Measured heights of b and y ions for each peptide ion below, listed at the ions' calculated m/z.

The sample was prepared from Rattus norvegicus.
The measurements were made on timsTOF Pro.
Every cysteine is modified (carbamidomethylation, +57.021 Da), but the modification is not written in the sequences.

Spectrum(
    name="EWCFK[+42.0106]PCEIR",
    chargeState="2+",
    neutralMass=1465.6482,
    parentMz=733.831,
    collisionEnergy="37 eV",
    peak_mz=np.array([288.2030, 316.1292, 417.2456, 476.1598, 577.2762, 623.2283, 674.3290, 793.3338, 844.4346, 890.3865, 991.5030, 1151.5336, 1179.4598]),
    height=np.array([6, 13, 6, 9, 8, 3, 100, 26, 31, 2, 10, 11, 1]),
    annotation=["y2+", "b2+", "y3+", "b3+", "y4+", "b4+", "y5+", "b5+", "y6+", "b6+", "y7+", "y8+", "b8+"]
)

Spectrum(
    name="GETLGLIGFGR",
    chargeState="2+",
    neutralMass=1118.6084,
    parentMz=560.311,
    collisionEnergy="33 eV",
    peak_mz=np.array([288.1190, 379.2088, 436.2303, 458.2245, 549.3143, 571.3086, 662.3984, 719.4199, 832.5040, 933.5516]),
    height=np.array([9, 14, 20, 9, 34, 12, 10, 100, 15, 13]),
    annotation=["b3+", "y3+", "y4+", "b5+", "y5+", "b6+", "y6+", "y7+", "y8+", "y9+"]
)

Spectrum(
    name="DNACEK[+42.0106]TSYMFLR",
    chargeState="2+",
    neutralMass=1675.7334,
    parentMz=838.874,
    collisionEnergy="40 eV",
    peak_mz=np.array([230.0771, 301.1143, 435.2714, 461.1449, 566.3119, 590.1875, 729.3752, 760.2930, 816.4073, 861.3407, 917.4550, 948.3727, 1087.5604, 1216.6030, 1376.6337, 1447.6708]),
    height=np.array([67, 27, 43, 39, 47, 78, 64, 32, 96, 8, 100, 50, 56, 57, 39, 42]),
    annotation=["b2+", "b3+", "y3+", "b4+", "y4+", "b5+", "y5+", "b6+", "y6+", "b7+", "y7+", "b8+", "y8+", "y9+", "y10+", "y11+"]
)

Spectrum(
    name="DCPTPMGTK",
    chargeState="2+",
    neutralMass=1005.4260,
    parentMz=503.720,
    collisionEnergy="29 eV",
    peak_mz=np.array([276.0649, 305.1819, 533.2752, 634.3229, 731.3756]),
    height=np.array([76, 46, 18, 31, 100]),
    annotation=["b2+", "y3+", "y5+", "y6+", "y7+"]
)

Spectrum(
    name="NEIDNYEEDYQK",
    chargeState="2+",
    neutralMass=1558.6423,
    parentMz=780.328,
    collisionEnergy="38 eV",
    peak_mz=np.array([244.0928, 357.1768, 438.2347, 472.2038, 553.2617, 586.2467, 682.3043, 749.3101, 811.3469, 878.3527, 974.4102, 1007.3953, 1088.4531, 1203.4800, 1285.4855, 1316.5641]),
    height=np.array([100, 37, 65, 18, 65, 50, 37, 8, 21, 11, 54, 59, 21, 46, 8, 40]),
    annotation=["b2+", "b3+", "y3+", "b4+", "y4+", "b5+", "y5+", "b6+", "y6+", "b7+", "y7+", "b8+", "y8+", "y9+", "b10+", "y10+"]
)

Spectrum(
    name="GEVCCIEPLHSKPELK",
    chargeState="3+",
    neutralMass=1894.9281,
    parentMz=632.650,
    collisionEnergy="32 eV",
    peak_mz=np.array([446.1704, 476.2847, 486.2922, 589.3324, 645.8745, 701.4192, 725.8898, 805.9051, 838.4781, 875.4186, 1177.6576]),
    height=np.array([41, 68, 68, 57, 100, 62, 41, 90, 52, 76, 51]),
    annotation=["b4+", "y8++", "y4+", "y10++", "y11++", "y6+", "y12++", "y13++", "y7+", "b15++", "y10+"]
)

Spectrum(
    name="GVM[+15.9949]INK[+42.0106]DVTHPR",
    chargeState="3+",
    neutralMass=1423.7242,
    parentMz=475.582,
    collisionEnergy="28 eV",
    peak_mz=np.array([272.1717, 304.1326, 305.1770, 409.2306, 447.7432, 504.7647, 510.2783, 561.3067, 609.3467, 634.8244, 724.3737, 894.4792, 915.4604, 1008.5221, 1121.6062]),
    height=np.array([96, 40, 62, 29, 58, 54, 65, 58, 35, 100, 33, 42, 41, 29, 29]),
    annotation=["y2+", "b3+", "y5++", "y3+", "y7++", "y8++", "y4+", "y9++", "y5+", "y10++", "y6+", "y7+", "b8+", "y8+", "y9+"]
)

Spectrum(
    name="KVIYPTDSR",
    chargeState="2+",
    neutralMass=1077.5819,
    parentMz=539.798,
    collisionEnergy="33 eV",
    peak_mz=np.array([262.1510, 341.2547, 478.2256, 504.3181, 575.2784, 738.3417, 817.4454, 851.4258, 950.4942]),
    height=np.array([89, 100, 93, 89, 93, 71, 100, 96, 88]),
    annotation=["y2+", "b3+", "y4+", "b4+", "y5+", "y6+", "b7+", "y7+", "y8+"]
)

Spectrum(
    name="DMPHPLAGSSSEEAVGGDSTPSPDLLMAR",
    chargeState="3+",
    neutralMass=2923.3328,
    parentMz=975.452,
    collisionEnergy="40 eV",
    peak_mz=np.array([377.1966, 490.2806, 500.2682, 669.7852, 705.3037, 754.8380, 758.3772, 762.3604, 783.3486, 815.4444, 869.3729, 906.4138, 912.8889, 993.4459, 999.5292, 1100.5769, 1187.6089, 1218.0370, 1274.5790, 1416.6787, 1508.6686]),
    height=np.array([63, 45, 100, 70, 77, 67, 46, 9, 76, 56, 51, 69, 42, 9, 22, 21, 20, 47, 49, 21, 50]),
    annotation=["y3+", "y4+", "y9++", "b13++", "b14++", "b15++", "y15++", "b7+", "b16++", "y7+", "b18++", "b9+", "b19++", "b10+", "y9+", "y10+", "y11+", "b25++", "b26++", "y14+", "b15+"]
)

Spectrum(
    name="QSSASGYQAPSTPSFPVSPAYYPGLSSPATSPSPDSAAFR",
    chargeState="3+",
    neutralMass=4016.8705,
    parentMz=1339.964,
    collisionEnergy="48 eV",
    peak_mz=np.array([322.1874, 461.1991, 464.2616, 551.2936, 652.3175, 681.2839, 695.8335, 739.3495, 763.3734, 809.3424, 872.9286, 880.3795, 947.4581, 954.4603, 1034.4901, 1035.9919, 1120.0370, 1135.5378, 1163.5530, 1165.5120, 1261.6135, 1303.6277, 1335.1477, 1349.5968, 1390.6598, 1427.1902, 1477.6918, 1477.7140, 1496.6652, 1569.7563]),
    height=np.array([77, 25, 68, 77, 43, 51, 85, 94, 83, 55, 100, 96, 58, 93, 51, 81, 83, 31, 58, 55, 56, 59, 54, 9, 55, 51, 9, 42, 24, 49]),
    annotation=["y2+", "b5+", "y4+", "y5+", "y13++", "b7+", "y14++", "y15++", "y7+", "b8+", "y18++", "b9+", "y9+", "y19++", "y10+", "y20++", "y22++", "y11+", "y23++", "b12+", "y25++", "y13+", "y26++", "b14+", "y14+", "y28++", "y15+", "y29++", "b15+", "y31++"]
)

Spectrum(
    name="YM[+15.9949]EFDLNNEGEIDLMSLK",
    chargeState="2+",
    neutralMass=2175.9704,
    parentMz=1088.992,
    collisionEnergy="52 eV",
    peak_mz=np.array([347.2289, 440.1486, 587.2170, 591.3535, 702.2440, 706.3804, 815.3280, 819.4645, 929.3710, 948.5070, 1005.5285, 1172.4564, 1590.7679]),
    height=np.array([60, 32, 84, 31, 53, 64, 100, 26, 23, 51, 31, 27, 65]),
    annotation=["y3+", "b3+", "b4+", "y5+", "b5+", "y6+", "b6+", "y7+", "b7+", "y8+", "y9+", "b9+", "y14+"]
)

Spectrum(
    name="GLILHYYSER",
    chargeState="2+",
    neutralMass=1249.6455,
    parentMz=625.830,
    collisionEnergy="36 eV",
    peak_mz=np.array([284.1969, 391.1936, 554.2569, 697.4032, 717.3203, 854.3792, 967.4632, 1076.5411, 1080.5472]),
    height=np.array([69, 100, 83, 27, 72, 75, 47, 80, 75]),
    annotation=["b3+", "y3+", "y4+", "b6+", "y5+", "y6+", "y7+", "b9+", "y8+"]
)